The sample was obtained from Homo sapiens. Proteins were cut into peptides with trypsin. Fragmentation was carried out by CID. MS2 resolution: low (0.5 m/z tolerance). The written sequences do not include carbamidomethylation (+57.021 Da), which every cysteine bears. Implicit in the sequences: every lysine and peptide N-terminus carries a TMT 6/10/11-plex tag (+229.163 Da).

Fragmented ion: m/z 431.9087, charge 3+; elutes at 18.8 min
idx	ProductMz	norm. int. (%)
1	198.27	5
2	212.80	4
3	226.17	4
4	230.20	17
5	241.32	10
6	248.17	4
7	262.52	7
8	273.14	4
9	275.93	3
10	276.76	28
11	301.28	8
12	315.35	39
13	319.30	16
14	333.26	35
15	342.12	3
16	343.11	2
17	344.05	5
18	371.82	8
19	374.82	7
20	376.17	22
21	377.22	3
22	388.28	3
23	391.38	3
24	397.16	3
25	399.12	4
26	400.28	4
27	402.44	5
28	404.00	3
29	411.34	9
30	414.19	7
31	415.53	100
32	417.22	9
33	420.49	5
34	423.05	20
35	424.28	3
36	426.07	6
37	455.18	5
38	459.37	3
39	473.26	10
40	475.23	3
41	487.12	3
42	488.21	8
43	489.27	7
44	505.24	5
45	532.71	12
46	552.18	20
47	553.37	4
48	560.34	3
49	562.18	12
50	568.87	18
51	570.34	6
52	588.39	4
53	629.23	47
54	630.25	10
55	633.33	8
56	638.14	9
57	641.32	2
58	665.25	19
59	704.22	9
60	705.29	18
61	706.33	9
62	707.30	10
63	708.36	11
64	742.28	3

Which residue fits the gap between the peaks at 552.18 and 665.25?
The two peaks differ by 113.07; this matches leucine or isoleucine (L/I), residue mass 113.08.

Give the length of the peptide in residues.
Its length is 10 residues.

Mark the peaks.
b3++ = 241.32, b4++ = 276.76, y5++ = 315.35, b5++ = 333.26, y6++ = 371.82, y3+ = 417.22, b4+ = 552.18, b4+ M+1 = 553.37, y5+ = 629.23, y5+ M+1 = 630.25, b5+ = 665.25, y6+ = 742.28

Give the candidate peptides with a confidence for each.
GHGALPDLER, 0.99

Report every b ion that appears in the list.
b3, b4 and b5.

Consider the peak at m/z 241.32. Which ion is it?
m/z 241.32 is due to b3++, that is, the first 3 residues (GHG), charge 2+.